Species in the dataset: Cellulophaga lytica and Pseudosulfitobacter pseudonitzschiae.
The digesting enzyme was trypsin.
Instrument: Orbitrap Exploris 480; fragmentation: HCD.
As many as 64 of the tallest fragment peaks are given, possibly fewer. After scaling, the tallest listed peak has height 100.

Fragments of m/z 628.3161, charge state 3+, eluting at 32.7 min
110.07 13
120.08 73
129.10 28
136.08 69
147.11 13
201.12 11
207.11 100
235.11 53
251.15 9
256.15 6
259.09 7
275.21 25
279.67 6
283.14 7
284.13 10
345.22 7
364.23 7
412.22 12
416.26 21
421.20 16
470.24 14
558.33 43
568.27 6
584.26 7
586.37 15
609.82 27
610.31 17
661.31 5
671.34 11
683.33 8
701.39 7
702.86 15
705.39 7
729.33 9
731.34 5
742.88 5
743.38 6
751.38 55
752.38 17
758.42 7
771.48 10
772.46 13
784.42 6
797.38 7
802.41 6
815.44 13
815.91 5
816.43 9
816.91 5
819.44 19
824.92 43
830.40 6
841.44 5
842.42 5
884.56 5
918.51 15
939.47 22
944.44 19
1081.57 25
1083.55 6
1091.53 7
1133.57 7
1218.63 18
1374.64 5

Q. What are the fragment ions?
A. 147.11 (y1+ +K), 275.21 (y2+ +K), 558.33 (y5+ +PAD), 279.67 (y5++), 705.39 (y6+ +F), 819.44 (y7+ +N), 918.51 (y8+ +V), 1081.57 (y9+ +Y), 1218.63 (y10+ +H), 609.82 (y10++), 702.86 (y11++ +W), 751.38 (y12++ +P), 824.92 (y13++ +F), 235.11 (b2+ +AY), 129.10 (y1-H2O+), 802.41 (y7-NH3+), 742.88 (y12-NH3++), 815.91 (y13-H2O++), 207.11 (a2+), 412.22 (int. PADK), 421.20 (int. PWH), 568.27 (int. FPWH), 584.26 (int. PWHY), 683.33 (int. PWHYV), 110.07 (immonium H), 120.08 (immonium F), 136.08 (immonium Y), 743.38 (y12-NH3++ isotope)

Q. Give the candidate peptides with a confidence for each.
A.
1. AYFPWHYVNFPADKK	99%